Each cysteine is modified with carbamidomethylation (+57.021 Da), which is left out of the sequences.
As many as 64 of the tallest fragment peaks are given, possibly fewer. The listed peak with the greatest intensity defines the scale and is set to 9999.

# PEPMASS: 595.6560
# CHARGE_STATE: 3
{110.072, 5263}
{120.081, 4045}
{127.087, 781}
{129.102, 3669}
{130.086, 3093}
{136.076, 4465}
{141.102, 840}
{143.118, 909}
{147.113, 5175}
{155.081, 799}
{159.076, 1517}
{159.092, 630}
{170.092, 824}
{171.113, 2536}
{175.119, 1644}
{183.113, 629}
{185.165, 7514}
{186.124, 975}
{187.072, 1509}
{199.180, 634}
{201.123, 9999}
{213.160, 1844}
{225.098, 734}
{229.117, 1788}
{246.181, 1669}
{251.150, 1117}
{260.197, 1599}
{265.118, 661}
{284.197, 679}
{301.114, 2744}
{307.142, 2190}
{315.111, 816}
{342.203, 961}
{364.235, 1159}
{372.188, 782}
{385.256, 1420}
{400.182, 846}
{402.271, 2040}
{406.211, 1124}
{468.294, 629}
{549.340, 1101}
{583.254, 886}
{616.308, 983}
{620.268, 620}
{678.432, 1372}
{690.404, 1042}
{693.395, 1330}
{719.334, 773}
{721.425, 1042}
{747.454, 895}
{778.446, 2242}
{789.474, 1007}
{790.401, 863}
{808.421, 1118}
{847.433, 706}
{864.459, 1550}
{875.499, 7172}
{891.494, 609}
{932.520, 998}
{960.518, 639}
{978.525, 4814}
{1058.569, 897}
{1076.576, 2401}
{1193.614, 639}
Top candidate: DLILHSEIGNGSFGVVK - toss-up; alternatively DIILHSEIGNGSFGVVK - toss-up
The I/L forms fit the peaks equally well.
Fragment ions under the best match: 110.072: immonium H, 120.081: immonium F, 129.102: y1-H2O, 130.086: y1-NH3, 147.113: y1, 201.123: a2, 229.117: b2, 246.181: y2, 342.203: b3, 364.235: int. ILH, 402.271: y4, 549.340: y5, 693.395: y7, 808.421: b7, 847.433: y9-NH3, 864.459: y9, 960.518: b9-H2O, 978.525: b9, 1193.614: y12

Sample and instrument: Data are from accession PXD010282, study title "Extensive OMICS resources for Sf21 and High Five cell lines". The study covers Spodoptera frugiperda and Trichoplusia ni. Conditions of this sample: strain: Sf21; material: cells; extract: tryptic peptides, high pH reversed-phase prefractionated; method: MaxQuant Andromeda peak list, HCD FTMS. Digestion of the proteins employed trypsin. The peak lists were processed by MaxQuant, which moves fragments of known charge to their 1+ m/z.